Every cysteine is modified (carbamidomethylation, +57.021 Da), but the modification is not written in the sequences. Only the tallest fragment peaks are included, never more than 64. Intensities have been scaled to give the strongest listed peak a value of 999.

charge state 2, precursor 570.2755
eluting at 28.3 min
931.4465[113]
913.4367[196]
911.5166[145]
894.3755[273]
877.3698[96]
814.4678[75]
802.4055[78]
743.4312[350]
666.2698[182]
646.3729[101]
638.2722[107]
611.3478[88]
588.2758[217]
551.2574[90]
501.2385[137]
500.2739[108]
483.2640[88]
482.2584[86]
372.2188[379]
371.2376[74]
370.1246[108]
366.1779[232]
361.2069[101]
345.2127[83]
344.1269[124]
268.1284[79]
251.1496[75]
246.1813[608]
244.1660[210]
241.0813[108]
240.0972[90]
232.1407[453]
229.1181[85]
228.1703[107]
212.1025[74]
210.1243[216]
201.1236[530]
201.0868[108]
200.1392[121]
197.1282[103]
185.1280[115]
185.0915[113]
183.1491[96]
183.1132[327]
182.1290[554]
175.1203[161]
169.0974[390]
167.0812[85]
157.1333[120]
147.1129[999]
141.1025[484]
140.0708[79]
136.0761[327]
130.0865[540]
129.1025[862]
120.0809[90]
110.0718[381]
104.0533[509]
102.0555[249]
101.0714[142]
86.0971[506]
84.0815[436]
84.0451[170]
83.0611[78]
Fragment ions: y1 +K at 147.1129; y2 +V at 246.1813; y3 +D at 361.2069; y5 +HL at 611.3478; b3 +[Gln->pyro-Glu]-QTM at 344.1269; b6 +GQH at 666.2698; b8 +LD at 894.3755; y1-H2O at 129.1025; y1-NH3 at 130.0865; y2-H2O at 228.1703; a1 at 84.0451; a2 at 185.0915; a6 at 638.2722; HLD internal at 366.1779; imm(K-NH3) at 84.0815; imm(L/I) at 86.0971; imm(Q) at 101.0714; imm(M) at 104.0533; imm(H) at 110.0718
What it could be:
  [Gln->pyro-Glu]-QTMGQHLDVK, 0.99
Calculated monoisotopic mass: 1138.5441 Da | Precursor mass error: -6.7 ppm | Share of listed intensity explained: 45% | Backbone bonds with an ion: 6 of 9 | Neutral mass: 1138.536 Da | Residues the ladder does not order: Q1-M3, G4-Q5
Probably mixed in: EVPAPSTLTPK, charge 2, m/z 570.32; its peaks: b2 at 229.1181; y2 at 244.1660; y3 at 345.2127; y6 at 646.3729; y7 at 743.4312; y8 at 814.4678; y9 at 911.5166

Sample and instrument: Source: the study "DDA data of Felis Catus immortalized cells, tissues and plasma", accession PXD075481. The sample originates from Felis catus. Sample conditions: material: brain tissue; health: healthy. The proteins had been digested by trypsin. Run on Q Exactive HF, fragmented with HCD.